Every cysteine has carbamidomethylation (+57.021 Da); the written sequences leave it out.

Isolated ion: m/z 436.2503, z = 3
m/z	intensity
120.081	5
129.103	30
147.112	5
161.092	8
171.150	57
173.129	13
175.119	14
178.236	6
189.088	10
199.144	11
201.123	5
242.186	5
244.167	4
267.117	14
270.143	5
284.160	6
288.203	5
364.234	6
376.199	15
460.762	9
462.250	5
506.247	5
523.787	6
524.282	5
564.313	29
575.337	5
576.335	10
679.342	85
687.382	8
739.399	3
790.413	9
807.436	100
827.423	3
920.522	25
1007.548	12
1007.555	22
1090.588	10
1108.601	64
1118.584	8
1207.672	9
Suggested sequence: VVTSLKDEFIR [very strong]
Elemental formula: C59H99N15O18
Monoisotopic mass: 1305.7293 Da
Matched intensity: 76%
Bonds covered: 9 of 10
Protein match: Uncharacterized protein LOC113494674 (LOC113494674, A0A7E5VKN5)
Measured neutral mass: 1305.729 Da
Residues whose order the peaks leave open: E8-F9
Peaks accounted for: 120.08: Imm-F | 161.09: int TS-CO | 171.15: a2 | 173.13: int VT-CO | 175.12: y1 | 189.09: int TS | 199.14: b2 | 201.12: int VT | 242.19: int LK | 288.20: y2 | 460.76: y7++ | 564.31: y4 | 679.34: y5 | 790.41: y6-NH3 | 807.44: y6 | 920.52: y7 | 1007.56: y8 | 1090.59: y9-H2O | 1108.60: y9 | 1207.67: y10

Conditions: Organisms in this study: Spodoptera frugiperda and Trichoplusia ni. Recorded for this sample: strain: High Five; material: cells; extract: tryptic peptides, high pH reversed-phase prefractionated; method: MaxQuant Andromeda peak list, HCD FTMS. The protein sample was treated with trypsin for digestion. Fragments with a clear isotope pattern were recalculated as singly charged ions.